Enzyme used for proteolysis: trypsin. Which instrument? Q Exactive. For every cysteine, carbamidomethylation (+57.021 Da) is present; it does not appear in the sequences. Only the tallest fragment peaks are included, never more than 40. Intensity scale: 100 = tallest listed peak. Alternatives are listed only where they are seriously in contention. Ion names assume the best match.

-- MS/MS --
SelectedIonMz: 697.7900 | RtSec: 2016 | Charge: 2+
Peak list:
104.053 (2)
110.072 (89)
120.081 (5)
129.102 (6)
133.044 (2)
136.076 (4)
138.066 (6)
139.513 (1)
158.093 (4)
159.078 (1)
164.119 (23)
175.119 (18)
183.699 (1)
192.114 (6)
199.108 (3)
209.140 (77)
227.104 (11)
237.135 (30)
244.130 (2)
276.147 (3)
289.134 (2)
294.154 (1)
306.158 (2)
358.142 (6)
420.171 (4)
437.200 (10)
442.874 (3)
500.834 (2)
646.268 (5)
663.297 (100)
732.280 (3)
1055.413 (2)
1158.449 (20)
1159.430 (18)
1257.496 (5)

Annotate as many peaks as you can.
imm(M) (104.053), imm(H) (110.072), imm(C(cam)) (133.044), imm(Y) (136.076), y1-NH3 (158.093), y1 (175.119), int(PE-CO) (199.108), a2 (209.140), int(PE) (227.104), b2 (237.135), b3-H2O (276.147), y2-NH3 (289.134), b3 (294.154), y2 (306.158), int(PEM) (358.142), y3-NH3 (420.171), y3 (437.200), y5-NH3 (646.268), y5 (663.297), b6 (732.280), y9 (1158.449), y10 (1257.496)

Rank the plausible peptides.
HVGCYDPEMMR
Match probability: 99%